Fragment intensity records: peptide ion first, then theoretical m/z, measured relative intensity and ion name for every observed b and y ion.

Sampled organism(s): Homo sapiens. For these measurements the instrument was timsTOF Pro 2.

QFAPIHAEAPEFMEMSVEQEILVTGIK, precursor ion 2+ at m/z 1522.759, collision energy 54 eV
418.266;1000 <y4>
743.503;236 <y7>
965.484;563 <b9>
1315.747;382 <y12>
1446.787;436 <y13>

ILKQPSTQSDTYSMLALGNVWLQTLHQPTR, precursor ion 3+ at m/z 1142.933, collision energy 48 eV
355.270;382 <b3>
373.219;1000 <y3>
483.329;364 <b4>
501.278;891 <y4>
638.337;964 <y5>
980.527;400 <y8>
1074.554;400 <b20^2>
1266.139;182 <y22^2>
1279.691;182 <y10>
1463.760;436 <b26^2>
1472.735;509 <y26^2>
1492.802;582 <y12>
1549.823;436 <y13>

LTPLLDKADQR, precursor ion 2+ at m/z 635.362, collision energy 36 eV
303.178;1000 <y2>
418.204;106 <y3>
425.276;255 <b4>
489.242;468 <y4>
617.337;287 <y5>
732.363;521 <y6>
845.448;564 <y7>
958.532;117 <y8>
967.546;372 <b9>
1055.584;277 <y9>

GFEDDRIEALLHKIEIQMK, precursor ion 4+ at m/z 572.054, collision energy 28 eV
445.262;447 <y7^2>
513.792;421 <y8^2>
519.296;1000 <y4>
648.339;145 <y5>
662.394;553 <y11^2>
761.423;263 <y6>
783.458;303 <y13^2>
889.518;171 <y7>
1033.458;132 <b9>

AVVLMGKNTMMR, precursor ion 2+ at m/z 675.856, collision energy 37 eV
270.181;526 <b3>
383.265;268 <b4>
437.200;227 <y3>
514.306;206 <b5>
538.248;897 <y4>
652.291;361 <y5>
780.385;227 <y6>
837.407;1000 <y7>
968.447;103 <y8>
1081.531;237 <y9>
1180.600;381 <y10>

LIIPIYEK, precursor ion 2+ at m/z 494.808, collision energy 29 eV
276.155;378 <y2>
439.219;456 <y3>
552.303;250 <y4>
649.356;1000 <y5>
762.440;67 <y6>
875.524;183 <y7>

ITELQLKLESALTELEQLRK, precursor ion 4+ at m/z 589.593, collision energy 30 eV
393.745;986 <y6^2>
416.298;338 <y3>
508.790;197 <y8^2>
544.357;493 <y4>
565.332;493 <y9^2>
585.324;324 <b5>
600.851;747 <y10^2>
673.399;394 <y5>
708.888;408 <y12^2>
786.483;479 <y6>
826.503;324 <b7>
829.478;944 <y14^2>
915.526;1000 <y7>
1006.591;451 <y17^2>
1016.573;916 <y8>
1068.630;169 <b9>
1129.658;296 <y9>
1287.727;690 <y11>
1416.769;141 <y12>

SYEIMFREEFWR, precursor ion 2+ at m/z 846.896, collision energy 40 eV
361.198;1000 <y2>
380.145;373 <b3>
493.229;343 <b4>
508.267;746 <y3>
637.309;358 <y4>
766.352;448 <y5>
1332.593;149 <b10>

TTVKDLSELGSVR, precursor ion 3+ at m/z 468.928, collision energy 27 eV
203.103;68 <b2>
274.187;151 <y2>
302.171;110 <b3>
361.219;129 <y3>
418.241;1000 <y4>
494.271;63 <b9^2>
531.325;356 <y5>
545.293;68 <b5>
552.306;200 <y10^2>
601.841;27 <y11^2>
652.364;105 <y12^2>
658.377;151 <b6>
660.367;198 <y6>
745.409;49 <b7>
747.400;24 <y7>
860.484;127 <y8>
874.452;27 <b8>
975.511;163 <y9>
1103.605;66 <y10>

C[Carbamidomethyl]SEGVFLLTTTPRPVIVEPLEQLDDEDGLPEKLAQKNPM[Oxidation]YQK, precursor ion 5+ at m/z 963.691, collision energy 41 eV
248.070;379 <b2>
377.113;362 <b3>
434.134;707 <b4>
526.763;362 <y8^2>
533.202;172 <b5>
680.271;190 <b6>
682.323;190 <y5>
795.919;1000 <y13^2>
880.972;448 <y15^2>
936.008;431 <b17^2>
1000.530;431 <b18^2>
1003.007;172 <y17^2>
1105.598;207 <b20^2>
1108.534;431 <b10>
1118.034;724 <y19^2>
1174.576;190 <y20^2>
1238.605;672 <y21^2>
1359.668;396 <y23^2>
1408.195;414 <y24^2>

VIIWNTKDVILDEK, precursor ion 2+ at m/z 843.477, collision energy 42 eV
213.160;1000 <b2>
276.155;544 <y2>
326.244;316 <b3>
391.182;544 <y3>
504.266;924 <y4>
512.323;456 <b4>
617.350;165 <y5>
626.366;671 <b5>
716.419;139 <y6>
727.414;532 <b6>
831.446;797 <y7>
959.541;607 <y8>
970.536;291 <b8>
1060.589;759 <y9>
1069.604;279 <b9>
1174.631;734 <y10>
1182.688;405 <b10>
1295.772;620 <b11>
1360.711;937 <y11>
1410.799;127 <b12>
1473.795;316 <y12>

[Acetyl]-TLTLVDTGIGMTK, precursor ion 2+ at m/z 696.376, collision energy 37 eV
248.160;217 <y2>
379.201;94 <y3>
436.222;472 <y4>
549.307;104 <y5>
606.328;472 <y6>
707.376;340 <y7>
822.403;670 <y8>
843.446;349 <b8>
921.471;1000 <y9>
1034.555;94 <y10>
1135.603;330 <y11>
1248.687;94 <y12>